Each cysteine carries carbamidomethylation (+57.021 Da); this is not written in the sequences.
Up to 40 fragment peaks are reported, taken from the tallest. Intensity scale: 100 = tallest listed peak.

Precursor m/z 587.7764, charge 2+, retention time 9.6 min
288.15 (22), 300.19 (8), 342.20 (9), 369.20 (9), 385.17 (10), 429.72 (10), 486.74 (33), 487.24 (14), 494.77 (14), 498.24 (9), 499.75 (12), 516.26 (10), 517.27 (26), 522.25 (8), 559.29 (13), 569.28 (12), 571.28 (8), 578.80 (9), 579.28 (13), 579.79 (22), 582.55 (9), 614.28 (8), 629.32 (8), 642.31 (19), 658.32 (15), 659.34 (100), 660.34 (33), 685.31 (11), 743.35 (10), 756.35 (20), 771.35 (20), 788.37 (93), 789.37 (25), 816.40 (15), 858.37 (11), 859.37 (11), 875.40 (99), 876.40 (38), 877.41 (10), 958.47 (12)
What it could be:
- ADLSEAANRNN, 99%
Modified residues: none
Chemical formula: C45H75N17O20
Calculated mass: 1173.5374 Da
Mass error: +0.7 ppm
Explained intensity: 69%
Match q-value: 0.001
Explained peaks:
b3	300.19
b4-18	369.20
y3-18	385.17
y9^2	494.77
b5-18	498.24
b5	516.26
y4	517.27
a6	559.29
b6-18	569.28
y5-17	571.28
precursor-18^2	578.80
y6-17	642.31
b7	658.32
y6	659.34
y6 isotope	660.34
y7-17	771.35
y7	788.37
y7 isotope	789.37
y8-17	858.37
y8	875.40
y8 isotope	876.40

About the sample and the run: Sample organism: Homo sapiens. Proteogenomic atlas of the healthy human neural retina, combining long-read RNA sequencing, whole-genome sequencing and shotgun proteomics to find novel transcript and protein isoforms. Neural retina from three donors without visual impairment was digested with several proteases to maximise coverage and searched against a custom database of predicted novel open reading frames. Conditions of this sample: material: neural retina; clinical group: healthy (no visual impairment). Peptides were generated by digestion with chymotrypsin. The data come from timsTOF Pro 2. Expect fragment mass errors of up to 0.5 m/z.